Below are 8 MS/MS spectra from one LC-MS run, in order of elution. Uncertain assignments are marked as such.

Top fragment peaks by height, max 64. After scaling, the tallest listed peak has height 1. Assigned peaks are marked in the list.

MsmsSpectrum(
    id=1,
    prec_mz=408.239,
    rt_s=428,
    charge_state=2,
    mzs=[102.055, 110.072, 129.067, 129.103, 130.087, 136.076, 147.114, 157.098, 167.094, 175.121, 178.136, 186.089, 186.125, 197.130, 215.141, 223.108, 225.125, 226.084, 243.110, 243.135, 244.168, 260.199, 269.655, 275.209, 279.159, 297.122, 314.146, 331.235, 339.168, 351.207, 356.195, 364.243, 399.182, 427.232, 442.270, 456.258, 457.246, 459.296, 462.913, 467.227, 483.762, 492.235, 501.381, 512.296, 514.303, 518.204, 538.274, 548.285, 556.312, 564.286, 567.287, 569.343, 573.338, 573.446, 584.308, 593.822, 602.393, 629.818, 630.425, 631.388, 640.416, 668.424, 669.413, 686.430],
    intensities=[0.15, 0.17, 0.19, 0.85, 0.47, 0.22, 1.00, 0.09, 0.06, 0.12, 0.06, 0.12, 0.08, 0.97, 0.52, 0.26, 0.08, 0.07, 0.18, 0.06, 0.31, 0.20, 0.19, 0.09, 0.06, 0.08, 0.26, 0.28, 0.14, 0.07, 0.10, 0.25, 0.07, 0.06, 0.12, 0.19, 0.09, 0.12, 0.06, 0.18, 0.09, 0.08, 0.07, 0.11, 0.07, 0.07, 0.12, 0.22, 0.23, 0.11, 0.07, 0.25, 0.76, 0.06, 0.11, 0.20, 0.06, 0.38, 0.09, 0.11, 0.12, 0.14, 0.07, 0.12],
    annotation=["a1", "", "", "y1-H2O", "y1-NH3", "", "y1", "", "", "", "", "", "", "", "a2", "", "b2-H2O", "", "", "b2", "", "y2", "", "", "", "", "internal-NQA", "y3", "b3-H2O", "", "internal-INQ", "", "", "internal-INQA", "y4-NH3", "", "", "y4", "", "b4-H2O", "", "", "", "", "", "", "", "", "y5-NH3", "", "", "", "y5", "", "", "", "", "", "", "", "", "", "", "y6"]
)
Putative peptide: EINQAIK, 0.98
Intensity explained: 46%

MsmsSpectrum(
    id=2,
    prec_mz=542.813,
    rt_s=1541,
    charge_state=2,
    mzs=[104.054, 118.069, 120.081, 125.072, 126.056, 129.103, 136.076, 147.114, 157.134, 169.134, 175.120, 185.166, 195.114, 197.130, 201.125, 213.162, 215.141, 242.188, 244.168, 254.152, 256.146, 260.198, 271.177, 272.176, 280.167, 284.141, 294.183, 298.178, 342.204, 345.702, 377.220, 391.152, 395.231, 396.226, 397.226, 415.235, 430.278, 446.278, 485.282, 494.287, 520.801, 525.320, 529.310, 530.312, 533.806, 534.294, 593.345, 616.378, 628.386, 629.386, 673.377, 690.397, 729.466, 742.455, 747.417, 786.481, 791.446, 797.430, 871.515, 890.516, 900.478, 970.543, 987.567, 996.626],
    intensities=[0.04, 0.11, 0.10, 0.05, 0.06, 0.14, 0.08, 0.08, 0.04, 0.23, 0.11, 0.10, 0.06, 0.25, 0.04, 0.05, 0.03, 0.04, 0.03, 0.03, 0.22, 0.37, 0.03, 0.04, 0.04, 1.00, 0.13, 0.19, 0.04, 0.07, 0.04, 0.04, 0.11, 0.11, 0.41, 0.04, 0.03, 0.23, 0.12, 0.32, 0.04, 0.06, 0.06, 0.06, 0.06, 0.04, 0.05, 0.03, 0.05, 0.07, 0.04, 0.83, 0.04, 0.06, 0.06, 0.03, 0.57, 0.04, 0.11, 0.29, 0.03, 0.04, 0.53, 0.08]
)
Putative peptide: no reliable match

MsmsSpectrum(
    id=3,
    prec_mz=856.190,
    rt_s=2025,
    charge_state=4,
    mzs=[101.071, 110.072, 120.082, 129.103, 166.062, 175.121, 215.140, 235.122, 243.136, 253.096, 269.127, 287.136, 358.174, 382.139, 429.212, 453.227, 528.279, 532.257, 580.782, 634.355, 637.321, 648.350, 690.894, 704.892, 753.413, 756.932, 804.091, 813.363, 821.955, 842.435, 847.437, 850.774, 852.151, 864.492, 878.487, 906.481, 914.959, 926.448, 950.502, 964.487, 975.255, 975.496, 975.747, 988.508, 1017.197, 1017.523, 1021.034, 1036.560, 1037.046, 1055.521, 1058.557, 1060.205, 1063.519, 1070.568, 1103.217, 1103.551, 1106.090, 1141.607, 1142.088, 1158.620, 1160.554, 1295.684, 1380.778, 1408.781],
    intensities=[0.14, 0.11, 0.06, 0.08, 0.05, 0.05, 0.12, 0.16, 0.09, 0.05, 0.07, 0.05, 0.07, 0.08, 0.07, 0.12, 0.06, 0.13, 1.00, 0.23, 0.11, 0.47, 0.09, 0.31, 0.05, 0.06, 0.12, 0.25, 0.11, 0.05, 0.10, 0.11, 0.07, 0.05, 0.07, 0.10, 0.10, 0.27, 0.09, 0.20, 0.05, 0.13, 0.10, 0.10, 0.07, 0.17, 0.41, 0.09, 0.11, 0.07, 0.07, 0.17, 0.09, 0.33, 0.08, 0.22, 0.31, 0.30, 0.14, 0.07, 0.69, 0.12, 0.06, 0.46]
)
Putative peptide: unidentified
Part of the spectrum fits: GTQAAVLVDRFHIPHISTGDMFR, charge 3, m/z 856.78; its peaks: 175.121 -> y1, 287.136 -> b3, 358.174 -> b4, 429.212 -> b5, 453.227 -> y3, 528.279 -> b6, 1158.620 -> b11, 1160.554 -> y10, 1295.684 -> b12

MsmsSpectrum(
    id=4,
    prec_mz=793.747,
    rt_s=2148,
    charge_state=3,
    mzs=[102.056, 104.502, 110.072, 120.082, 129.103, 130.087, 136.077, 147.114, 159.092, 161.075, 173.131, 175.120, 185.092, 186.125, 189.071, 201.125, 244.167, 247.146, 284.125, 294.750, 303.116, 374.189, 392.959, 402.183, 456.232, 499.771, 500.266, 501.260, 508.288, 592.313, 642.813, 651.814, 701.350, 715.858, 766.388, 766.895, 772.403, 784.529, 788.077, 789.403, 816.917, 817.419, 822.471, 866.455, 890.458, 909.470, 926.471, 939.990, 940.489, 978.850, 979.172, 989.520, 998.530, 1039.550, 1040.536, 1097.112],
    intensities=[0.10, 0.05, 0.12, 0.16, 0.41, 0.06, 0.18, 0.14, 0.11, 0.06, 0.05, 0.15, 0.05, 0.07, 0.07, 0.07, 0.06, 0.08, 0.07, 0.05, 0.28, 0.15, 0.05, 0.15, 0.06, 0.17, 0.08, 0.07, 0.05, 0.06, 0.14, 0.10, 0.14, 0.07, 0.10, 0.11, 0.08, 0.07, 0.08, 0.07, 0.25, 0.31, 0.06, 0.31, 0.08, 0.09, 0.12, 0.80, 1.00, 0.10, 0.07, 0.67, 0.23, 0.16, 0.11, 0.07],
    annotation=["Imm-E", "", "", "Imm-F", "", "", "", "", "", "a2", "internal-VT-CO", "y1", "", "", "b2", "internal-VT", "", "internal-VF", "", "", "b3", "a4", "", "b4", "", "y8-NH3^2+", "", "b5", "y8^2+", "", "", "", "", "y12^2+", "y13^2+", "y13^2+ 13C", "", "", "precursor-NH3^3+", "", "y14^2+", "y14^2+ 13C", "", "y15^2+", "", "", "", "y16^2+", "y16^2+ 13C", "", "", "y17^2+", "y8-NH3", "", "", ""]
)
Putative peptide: GMNVVFVTTAQTDEEARELLR, 0.99
Intensity explained: 64%

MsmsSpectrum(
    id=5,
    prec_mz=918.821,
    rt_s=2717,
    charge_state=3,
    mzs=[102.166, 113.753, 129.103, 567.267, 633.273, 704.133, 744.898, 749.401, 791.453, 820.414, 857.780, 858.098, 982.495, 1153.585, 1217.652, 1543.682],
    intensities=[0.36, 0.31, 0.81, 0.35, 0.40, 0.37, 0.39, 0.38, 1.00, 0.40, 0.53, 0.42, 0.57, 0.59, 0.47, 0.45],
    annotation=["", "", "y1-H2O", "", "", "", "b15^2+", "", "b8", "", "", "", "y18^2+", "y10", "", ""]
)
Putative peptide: LAHGIDALPASLEEALTELSKDSVM[Oxidation]K, 0.60; other, 0.40

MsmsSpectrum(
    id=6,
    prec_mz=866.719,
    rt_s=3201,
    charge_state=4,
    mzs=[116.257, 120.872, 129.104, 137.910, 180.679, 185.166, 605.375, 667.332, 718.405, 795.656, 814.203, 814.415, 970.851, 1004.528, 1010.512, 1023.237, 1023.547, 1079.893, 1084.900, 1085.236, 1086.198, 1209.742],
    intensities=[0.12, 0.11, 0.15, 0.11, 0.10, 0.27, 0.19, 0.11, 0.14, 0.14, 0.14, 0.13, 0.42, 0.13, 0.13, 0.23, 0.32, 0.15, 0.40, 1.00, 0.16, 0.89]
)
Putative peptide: unassigned

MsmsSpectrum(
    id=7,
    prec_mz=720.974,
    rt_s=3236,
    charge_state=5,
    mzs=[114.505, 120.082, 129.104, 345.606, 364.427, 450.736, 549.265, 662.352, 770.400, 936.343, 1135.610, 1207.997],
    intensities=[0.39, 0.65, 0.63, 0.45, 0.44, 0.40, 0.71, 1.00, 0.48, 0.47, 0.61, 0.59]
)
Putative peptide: not identified

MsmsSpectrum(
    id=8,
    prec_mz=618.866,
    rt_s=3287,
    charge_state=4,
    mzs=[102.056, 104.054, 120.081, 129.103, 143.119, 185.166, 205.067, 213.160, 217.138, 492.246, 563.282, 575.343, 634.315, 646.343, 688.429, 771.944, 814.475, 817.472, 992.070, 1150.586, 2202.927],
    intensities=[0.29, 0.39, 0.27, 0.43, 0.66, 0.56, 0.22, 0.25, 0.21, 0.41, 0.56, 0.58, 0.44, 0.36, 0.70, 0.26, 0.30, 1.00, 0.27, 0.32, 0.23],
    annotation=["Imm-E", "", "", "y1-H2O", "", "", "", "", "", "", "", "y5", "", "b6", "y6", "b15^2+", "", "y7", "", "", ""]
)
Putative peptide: SKTSEIIEAVKGLSVLELSELVK, 0.60; other, 0.40

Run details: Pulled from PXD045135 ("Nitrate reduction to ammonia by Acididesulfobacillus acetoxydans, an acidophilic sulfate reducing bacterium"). Taxonomy: Acididesulfobacillus acetoxydans. Sample conditions: strain: DSM 29876; material: cells; medium: anoxic basal medium with glycerol and yeast extract; time: mid-exponential phase; treatment: nitrate as electron acceptor (20 mM nitrate). The enzyme used for digestion was trypsin. The instrument in this experiment was Orbitrap Exploris 480; ions were fragmented by HCD.